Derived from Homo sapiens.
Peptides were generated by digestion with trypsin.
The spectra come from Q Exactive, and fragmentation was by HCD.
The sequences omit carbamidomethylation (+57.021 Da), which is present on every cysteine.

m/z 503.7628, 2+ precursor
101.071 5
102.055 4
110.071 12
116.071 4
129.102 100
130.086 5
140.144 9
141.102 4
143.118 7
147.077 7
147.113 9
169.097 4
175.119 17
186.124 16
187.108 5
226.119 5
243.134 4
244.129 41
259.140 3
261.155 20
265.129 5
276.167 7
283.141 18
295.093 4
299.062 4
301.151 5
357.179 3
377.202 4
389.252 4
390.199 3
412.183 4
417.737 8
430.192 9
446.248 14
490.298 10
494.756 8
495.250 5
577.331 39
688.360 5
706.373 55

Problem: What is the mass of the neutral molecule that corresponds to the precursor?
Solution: 1005.511 Da, found by subtracting 1.00728 from the m/z and multiplying the difference by 2.

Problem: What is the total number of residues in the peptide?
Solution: 9 residues in total.

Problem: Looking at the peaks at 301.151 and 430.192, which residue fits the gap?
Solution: Difference 129.041, in line with glutamate (E) (residue mass 129.043).

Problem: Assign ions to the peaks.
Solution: immonium E = 102.055, y1 = 175.119, int GK = 186.124, y2-NH3 = 259.140, y2 = 276.167, b3-H2O = 283.141, b3 = 301.151, b7-H2O++ = 357.179, y3 = 389.252, b4-H2O = 412.183, y7++ = 417.737, b4 = 430.192, y8++ = 446.248, y4 = 490.298, precursor-H2O++ = 494.756, precursor-NH3++ = 495.250, y5 = 577.331, y6-H2O = 688.360, y6 = 706.373

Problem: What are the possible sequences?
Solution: DGKESTITR (prob. 0.99)

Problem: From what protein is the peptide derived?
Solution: Fatty acid-binding protein 5 (FABP5, Q01469), residues 101 to 109 (not unique: other genes encoding it, 1).

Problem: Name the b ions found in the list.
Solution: b3 and b4.

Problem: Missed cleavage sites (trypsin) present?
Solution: 1 left uncut: after K3.